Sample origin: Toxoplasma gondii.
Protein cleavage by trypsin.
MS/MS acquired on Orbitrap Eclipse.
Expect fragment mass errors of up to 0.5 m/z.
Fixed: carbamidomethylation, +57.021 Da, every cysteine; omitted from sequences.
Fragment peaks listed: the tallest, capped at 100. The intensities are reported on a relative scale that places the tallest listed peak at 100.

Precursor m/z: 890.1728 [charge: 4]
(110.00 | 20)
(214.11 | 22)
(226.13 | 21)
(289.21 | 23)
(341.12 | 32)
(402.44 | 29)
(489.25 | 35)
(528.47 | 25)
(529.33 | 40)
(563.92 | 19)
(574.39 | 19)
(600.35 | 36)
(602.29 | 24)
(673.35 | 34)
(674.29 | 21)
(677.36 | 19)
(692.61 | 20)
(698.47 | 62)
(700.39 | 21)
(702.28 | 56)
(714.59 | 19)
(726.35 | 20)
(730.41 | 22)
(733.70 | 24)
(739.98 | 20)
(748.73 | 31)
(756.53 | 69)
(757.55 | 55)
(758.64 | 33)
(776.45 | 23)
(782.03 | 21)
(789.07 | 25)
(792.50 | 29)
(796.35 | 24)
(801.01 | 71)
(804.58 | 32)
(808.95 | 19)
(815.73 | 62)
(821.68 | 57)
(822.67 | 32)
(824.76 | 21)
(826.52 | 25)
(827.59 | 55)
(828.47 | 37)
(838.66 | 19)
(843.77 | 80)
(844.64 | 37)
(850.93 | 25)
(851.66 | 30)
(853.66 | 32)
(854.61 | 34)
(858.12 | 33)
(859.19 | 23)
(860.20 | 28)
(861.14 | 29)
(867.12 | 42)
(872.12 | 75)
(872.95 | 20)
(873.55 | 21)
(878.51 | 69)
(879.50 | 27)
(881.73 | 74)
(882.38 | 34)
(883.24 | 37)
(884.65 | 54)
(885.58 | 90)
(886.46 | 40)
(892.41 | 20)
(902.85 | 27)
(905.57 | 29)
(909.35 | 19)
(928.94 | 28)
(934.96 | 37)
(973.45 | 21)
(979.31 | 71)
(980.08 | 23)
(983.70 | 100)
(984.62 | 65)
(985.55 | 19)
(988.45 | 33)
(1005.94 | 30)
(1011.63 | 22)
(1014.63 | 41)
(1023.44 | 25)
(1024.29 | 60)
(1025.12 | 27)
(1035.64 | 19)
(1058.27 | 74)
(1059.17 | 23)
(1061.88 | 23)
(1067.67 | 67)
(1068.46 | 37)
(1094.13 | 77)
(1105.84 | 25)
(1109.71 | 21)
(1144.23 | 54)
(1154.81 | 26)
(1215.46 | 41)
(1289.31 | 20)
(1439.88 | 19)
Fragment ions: y4 529.33, y5 600.35, y7 756.53, y8 827.59, y10 983.70, y19++ 909.35, y21++ 988.45, y27++ 1289.31, y27+++ 860.20, y31+++ 1011.63, y33+++ 1067.67, y34+++ 1105.84, b15++ 792.50, b27+++ 878.51, b2-H2O 226.13, y29+++ or b29+++ 934.96, imm H 110.00, y8 13C 828.47, y10 13C 984.62
Candidate: ENDPADDHSHGTHVAGTIGAHGNNGIGVAGVAWAPR, 0.90
PTMs: none
Elemental formula: C150H225N51O51
Precursor mass error: +1.1 ppm
Bonds covered: 12 of 35
Protein match: subtilisin (SUB1, S8F5S3)
Organism: Toxoplasma gondii